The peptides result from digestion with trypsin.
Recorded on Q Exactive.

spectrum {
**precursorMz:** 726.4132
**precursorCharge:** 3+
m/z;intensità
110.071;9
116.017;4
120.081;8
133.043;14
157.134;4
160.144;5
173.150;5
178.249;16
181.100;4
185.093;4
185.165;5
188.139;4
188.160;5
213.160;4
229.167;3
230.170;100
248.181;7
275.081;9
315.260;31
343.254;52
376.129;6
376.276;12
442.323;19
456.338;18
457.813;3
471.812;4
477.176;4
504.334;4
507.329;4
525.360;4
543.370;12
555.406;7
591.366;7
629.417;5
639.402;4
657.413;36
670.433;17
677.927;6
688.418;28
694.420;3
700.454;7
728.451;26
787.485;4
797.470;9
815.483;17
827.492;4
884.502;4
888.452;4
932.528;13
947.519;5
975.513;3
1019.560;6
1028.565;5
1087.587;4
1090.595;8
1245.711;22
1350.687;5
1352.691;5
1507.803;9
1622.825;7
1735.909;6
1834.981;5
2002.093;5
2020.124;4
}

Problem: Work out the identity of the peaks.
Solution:
376.276  y1 +K(+229.16)
504.334  y2 +Q
591.366  y3 +S
688.418  y4 +P
1245.711  y9
1507.803  y11 +FD
1622.825  y12 +D
1735.909  y13 +I
1834.981  y14 +V
343.254  b1 +(+229.16)-I
442.323  b2 +V
555.406  b3 +I
670.433  b4 +D
932.528  b6 +FD
1019.560  b7 +S
827.492  y5-17
1028.565  y7-17
315.260  a1
120.081  F immonium
230.170  cleaved tag

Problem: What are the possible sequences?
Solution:
#1 (+229.16)-IVIDFDSINSRPSQK(+229.16) 0.99

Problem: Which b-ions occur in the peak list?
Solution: b1, b2, b3, b4, b6 and b7.